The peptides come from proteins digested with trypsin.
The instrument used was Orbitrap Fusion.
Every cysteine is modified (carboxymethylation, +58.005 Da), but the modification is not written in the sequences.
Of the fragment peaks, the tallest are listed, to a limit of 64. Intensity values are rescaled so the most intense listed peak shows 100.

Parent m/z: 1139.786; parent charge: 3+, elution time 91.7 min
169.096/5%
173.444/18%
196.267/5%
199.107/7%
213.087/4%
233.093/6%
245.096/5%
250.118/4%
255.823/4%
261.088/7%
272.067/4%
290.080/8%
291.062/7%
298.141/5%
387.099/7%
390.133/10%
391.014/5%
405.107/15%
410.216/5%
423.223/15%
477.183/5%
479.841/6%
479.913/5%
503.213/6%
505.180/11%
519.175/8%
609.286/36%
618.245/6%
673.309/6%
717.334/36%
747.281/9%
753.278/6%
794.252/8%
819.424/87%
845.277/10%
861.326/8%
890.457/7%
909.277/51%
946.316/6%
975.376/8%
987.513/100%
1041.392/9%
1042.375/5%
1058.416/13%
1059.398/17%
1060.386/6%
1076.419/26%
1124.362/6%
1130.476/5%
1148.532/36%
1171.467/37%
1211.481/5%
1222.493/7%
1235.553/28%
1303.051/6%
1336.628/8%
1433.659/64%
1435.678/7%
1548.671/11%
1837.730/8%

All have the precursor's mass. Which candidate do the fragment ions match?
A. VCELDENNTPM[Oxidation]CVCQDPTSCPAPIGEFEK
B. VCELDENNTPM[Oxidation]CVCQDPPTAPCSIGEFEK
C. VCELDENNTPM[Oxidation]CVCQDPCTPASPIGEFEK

A.

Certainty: secure
Assignments: y_9 (987.513), y_7 (819.424), y_13 (1433.659), y_20^2 (1171.467), y_13^2 (717.334), y_10 (1148.532), y_5 (609.286), y_11 (1235.553), b_9 (1076.419), b_9-17 (1059.398), int CQD (405.107), y_3 (423.223), b_9-18 (1058.416), int PM[Oxidation]CV (505.180), y_14 (1548.671), b_3 (390.133), b_6 (747.281), int CELD (519.175), b_7 (861.326), b_8 (975.376), int PM[Oxidation]CVCQ (794.252), y_12 (1336.628), int CQ (290.080), y_16 (1837.730), int CE (291.062), y_8 (890.457), int TP (199.107), b_2 (261.088), b_5 (618.245), a_2 (233.093), b_4 (503.213), int PM[Oxidation] (245.096), y_7^2 (410.216), int PA (169.096), int DP (213.087)